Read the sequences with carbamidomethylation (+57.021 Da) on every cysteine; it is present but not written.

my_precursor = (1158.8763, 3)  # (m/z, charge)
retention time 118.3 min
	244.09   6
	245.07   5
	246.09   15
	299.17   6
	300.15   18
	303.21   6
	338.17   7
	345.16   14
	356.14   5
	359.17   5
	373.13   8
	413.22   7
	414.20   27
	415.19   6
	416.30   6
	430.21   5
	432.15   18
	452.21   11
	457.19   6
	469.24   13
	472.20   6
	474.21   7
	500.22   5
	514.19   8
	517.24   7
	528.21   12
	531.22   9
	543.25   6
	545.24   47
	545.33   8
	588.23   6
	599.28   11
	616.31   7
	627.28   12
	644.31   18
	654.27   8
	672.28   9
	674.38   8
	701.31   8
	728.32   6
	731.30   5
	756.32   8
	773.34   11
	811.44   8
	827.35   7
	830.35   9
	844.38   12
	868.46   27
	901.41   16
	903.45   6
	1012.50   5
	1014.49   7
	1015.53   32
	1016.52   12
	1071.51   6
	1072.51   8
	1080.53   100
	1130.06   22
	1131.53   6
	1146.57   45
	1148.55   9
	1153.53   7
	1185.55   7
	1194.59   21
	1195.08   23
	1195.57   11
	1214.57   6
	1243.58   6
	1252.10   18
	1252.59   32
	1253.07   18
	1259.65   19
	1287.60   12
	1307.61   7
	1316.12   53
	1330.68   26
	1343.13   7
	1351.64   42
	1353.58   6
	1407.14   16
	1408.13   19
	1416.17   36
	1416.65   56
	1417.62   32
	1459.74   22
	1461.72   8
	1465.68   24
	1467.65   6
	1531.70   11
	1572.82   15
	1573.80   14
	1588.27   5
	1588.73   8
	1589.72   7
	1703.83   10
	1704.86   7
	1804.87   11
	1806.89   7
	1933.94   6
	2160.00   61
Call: DAINMVEAGADEVPEETMLEAIMFGHEEIKR, 99%
PTMs: none | Formula: C148H236N38O52S3 | Explained intensity: 66% | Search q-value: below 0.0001 | From protein: Polyribonucleotide nucleotidyltransferase (pnp, A0ABM5LWP3) | Observed mass: 3473.607 Da
Identified fragments: 244.09 internal GAD; 245.07 internal DE; 246.09 internal NM; 299.17 internal AIN; 300.15 b3; 303.21 y2; 345.16 internal NMV; 356.14 internal PEE; 359.17 internal INM; 373.13 internal GADE; 414.20 b4; 416.30 y3; 430.21 internal AINM; 517.24 a5; 528.21 b5-NH3; 545.24 b5; 545.33 y4; 588.23 internal PEETM; 616.31 a6; 627.28 b6-NH3; 644.31 b6; 674.38 y5; 701.31 internal PEETML; 756.32 b7-NH3; 773.34 b7; 811.44 y6; 827.35 b8-NH3; 844.38 b8; 868.46 y7; 901.41 b9; 1015.53 y8; 1071.51 y18-H2O^2; 1080.53 y18^2; 1130.06 y19^2; 1146.57 y9; 1194.59 y20^2; 1243.58 y21-NH3^2; 1252.10 y21^2; 1259.65 y10; 1287.60 y22^2; 1307.61 y23-NH3^2; 1316.12 y23^2; 1330.68 y11; 1343.13 y24-NH3^2; 1351.64 y24^2; 1407.14 y25-H2O^2; 1416.17 y25^2; 1459.74 y12; 1465.68 y26^2; 1572.82 y13; 1588.27 y28^2; 1703.83 y14; 1804.87 y15; 1933.94 y16; 2160.00 y18

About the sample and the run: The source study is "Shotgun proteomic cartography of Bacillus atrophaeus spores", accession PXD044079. This one is from Bacillus atrophaeus ATCC 9372. Experimental condition: strain: ATCC 9372; material: spores; extract: SDS-PAGE single band, trypsin digest. For digestion, trypsin was used. The spectra were recorded on Q Exactive HF.